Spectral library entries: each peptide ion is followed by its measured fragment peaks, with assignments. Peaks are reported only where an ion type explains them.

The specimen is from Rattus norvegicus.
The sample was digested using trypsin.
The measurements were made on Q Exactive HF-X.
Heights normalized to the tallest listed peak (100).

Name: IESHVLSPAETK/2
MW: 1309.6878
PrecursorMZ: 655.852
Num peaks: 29
215.140 31 a2+
230.150 21 y2-H2O+
243.130 25 b2+
248.160 86 y2+
298.140 14 internal PAE
336.130 8 internal ESH-H2O
354.140 13 internal ESH
359.190 21 y3-H2O+
437.250 12 internal SHVL
439.230 36 a4+
449.210 24 b4-H2O+
467.220 59 b4+
491.270 29 y9++
527.280 10 y5-H2O+
534.790 32 y10++
538.300 40 a5+
545.290 83 y5+
566.290 61 b5+
590.800 9 y11-NH3++
599.310 15 y11++
632.320 56 y6+
679.380 16 b6+
745.410 100 y7+
748.390 19 b7-H2O+
766.410 28 b7+
844.470 68 y8+
934.490 19 b9+
1063.540 13 b10+
1068.570 20 y10+
Confidence: near certain, 99%